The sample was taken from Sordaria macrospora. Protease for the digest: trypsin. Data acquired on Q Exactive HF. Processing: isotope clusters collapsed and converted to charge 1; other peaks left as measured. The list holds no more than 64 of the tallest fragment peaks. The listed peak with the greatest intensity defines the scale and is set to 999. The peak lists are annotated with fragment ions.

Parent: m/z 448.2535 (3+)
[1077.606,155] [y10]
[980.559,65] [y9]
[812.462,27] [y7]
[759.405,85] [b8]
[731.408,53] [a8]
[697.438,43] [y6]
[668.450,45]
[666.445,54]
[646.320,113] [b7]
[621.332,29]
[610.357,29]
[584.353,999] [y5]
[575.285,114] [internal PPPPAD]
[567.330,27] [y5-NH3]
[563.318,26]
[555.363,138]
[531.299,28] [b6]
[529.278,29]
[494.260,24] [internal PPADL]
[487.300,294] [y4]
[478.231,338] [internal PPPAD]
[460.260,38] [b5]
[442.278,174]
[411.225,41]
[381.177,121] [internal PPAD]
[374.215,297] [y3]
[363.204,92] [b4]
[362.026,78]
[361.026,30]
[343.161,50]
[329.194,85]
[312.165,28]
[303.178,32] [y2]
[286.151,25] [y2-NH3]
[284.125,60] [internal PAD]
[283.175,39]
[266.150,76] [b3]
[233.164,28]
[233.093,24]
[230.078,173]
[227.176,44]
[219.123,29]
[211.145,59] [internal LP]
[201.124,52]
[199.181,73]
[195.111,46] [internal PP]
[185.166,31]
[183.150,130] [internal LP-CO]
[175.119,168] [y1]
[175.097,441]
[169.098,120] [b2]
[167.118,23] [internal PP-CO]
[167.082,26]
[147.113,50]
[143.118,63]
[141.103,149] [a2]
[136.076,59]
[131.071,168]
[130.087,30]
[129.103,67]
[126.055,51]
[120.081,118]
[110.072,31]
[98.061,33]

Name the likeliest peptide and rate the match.
APPPPADLPLAQR
Certainty: 99%

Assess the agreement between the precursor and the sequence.
Theoretical m/z = 448.2541, thus error = -1.3 ppm.

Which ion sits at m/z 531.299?
Peak at m/z 531.299, assigned b6: the first 6 residues (APPPPA), charge 1+.

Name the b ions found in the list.
b2, b3, b4, b5, b6, b7 and b8.

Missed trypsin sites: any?
None present.